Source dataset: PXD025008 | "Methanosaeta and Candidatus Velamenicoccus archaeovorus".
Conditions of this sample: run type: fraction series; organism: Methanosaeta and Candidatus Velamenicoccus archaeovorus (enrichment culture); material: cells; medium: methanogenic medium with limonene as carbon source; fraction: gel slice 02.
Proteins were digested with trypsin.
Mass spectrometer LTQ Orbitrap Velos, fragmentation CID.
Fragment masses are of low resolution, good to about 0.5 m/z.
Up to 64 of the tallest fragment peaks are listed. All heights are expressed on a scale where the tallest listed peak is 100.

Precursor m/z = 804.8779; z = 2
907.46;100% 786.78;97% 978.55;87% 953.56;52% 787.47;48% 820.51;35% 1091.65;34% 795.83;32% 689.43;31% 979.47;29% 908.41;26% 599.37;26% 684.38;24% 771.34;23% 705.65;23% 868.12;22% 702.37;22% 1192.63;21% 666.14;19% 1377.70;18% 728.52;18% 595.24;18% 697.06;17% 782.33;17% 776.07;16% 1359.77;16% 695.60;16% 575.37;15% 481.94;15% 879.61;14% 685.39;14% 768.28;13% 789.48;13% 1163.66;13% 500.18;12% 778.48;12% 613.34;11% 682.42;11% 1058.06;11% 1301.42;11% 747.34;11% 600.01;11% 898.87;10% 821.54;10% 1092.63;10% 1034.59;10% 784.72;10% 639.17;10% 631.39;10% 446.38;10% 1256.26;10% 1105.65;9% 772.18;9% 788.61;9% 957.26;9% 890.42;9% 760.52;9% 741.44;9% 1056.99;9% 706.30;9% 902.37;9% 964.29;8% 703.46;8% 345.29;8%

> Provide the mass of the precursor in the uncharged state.
Neutral mass = 2 × (m/z − 1.00728) = 1607.741 Da.

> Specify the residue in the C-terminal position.
Arginine, i.e. R.

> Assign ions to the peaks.
345.29 -> y3, 446.38 -> y4, 500.18 -> b5-H2O, 575.37 -> y5, 613.34 -> b6-H2O, 631.39 -> b6, 684.38 -> b7-H2O, 685.39 -> b7-H2O M+1, 689.43 -> y6, 697.06 -> y13 2+, 702.37 -> b7, 703.46 -> b7 M+1, 771.34 -> b8-H2O, 772.18 -> b8-H2O M+1, 789.48 -> b8, 795.83 -> prec-H2O 2+, 820.51 -> y7, 821.54 -> y7 M+1, 902.37 -> b9-H2O, 907.46 -> y8, 908.41 -> y8 M+1, 978.55 -> y9, 979.47 -> y9 M+1, 1034.59 -> b10, 1091.65 -> y10, 1092.63 -> y10 M+1, 1163.66 -> b11, 1192.63 -> y11, 1359.77 -> b13-H2O, 1377.70 -> b13

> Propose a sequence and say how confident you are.
ESEATLASMNETIGR [99%]

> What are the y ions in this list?
y3, y4, y5, y6, y7, y8, y9, y10, y11 and y13.

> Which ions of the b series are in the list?
b6, b7, b8, b10, b11 and b13.

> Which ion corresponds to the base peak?
m/z 907.46 corresponds to y8, i.e. the last 8 residues (SMNETIGR), charge 1+.

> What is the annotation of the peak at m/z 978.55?
What appears at m/z 978.55 is y9, namely the last 9 residues (ASMNETIGR), charge 1+.